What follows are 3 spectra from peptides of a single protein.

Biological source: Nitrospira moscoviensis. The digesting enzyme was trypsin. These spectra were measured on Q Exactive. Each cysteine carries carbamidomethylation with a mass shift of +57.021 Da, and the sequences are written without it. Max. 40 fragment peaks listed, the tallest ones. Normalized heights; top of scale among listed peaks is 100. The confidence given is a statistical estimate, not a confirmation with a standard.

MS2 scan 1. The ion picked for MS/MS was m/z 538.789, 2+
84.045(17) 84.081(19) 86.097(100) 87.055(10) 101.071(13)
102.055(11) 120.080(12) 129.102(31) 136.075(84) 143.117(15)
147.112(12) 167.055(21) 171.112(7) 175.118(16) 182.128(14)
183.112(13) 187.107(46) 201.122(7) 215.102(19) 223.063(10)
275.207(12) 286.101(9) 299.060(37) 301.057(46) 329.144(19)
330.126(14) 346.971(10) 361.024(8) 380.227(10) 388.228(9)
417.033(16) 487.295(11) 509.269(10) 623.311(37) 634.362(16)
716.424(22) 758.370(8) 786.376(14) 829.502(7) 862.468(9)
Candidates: {"DVDLFVAAAR": 0.99}
Annotated peaks:
y1 175.118
y4 388.228
y5 487.295
y6 634.362
y8 862.468
b2 215.102
b3 330.126
a2 187.107
immonium L/I 86.097
immonium F 120.080

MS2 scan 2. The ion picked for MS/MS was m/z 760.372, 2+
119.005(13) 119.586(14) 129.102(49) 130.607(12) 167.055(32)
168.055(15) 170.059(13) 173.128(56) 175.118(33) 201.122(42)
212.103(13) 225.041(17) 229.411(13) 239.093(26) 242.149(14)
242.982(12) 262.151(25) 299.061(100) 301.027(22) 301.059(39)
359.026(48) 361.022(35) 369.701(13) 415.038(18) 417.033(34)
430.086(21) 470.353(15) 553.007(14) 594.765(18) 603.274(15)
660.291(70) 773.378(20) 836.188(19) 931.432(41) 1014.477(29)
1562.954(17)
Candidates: {"TVIQM[Oxidation]GTIGPDESR": 0.99}
Annotated peaks:
y1 175.118
y2 262.151
y5 603.274
y6 660.291
y7 773.378
y9 931.432
b2 201.122
y10-CH4SO 1014.477
y11-H2O++ 594.765
a2 173.128

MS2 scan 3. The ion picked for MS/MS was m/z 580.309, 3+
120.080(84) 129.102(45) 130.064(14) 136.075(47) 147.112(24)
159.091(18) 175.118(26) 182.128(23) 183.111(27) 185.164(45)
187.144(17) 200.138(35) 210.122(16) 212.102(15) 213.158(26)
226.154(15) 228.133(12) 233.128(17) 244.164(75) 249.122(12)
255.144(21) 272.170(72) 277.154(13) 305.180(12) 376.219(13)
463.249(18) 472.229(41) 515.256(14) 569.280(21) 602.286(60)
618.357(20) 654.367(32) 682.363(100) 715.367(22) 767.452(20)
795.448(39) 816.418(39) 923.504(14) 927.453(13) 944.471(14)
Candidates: {"RWEPLLQTLSNEPR": 0.99}
Annotated peaks:
y1 175.118
y2 272.170
y4 515.256
y5 602.286
y6 715.367
y7 816.418
y8 944.471
b3 472.229
b4 569.280
b5 682.363
b6 795.448
b7 923.504
y2-NH3 255.144
y8-NH3 927.453
a5 654.367
a6 767.452
immonium W 159.091

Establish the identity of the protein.
3-hydroxyacid dehydrogenase (NITMOv2_4821, A0A0K2GK06).

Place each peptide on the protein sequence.
TVIQMGTIGPDESR (87-100), RWEPLLQTLSNEPR (143-156), DVDLFVAAAR (238-247).

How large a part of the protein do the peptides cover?
They cover 38 of 289 residues (13%).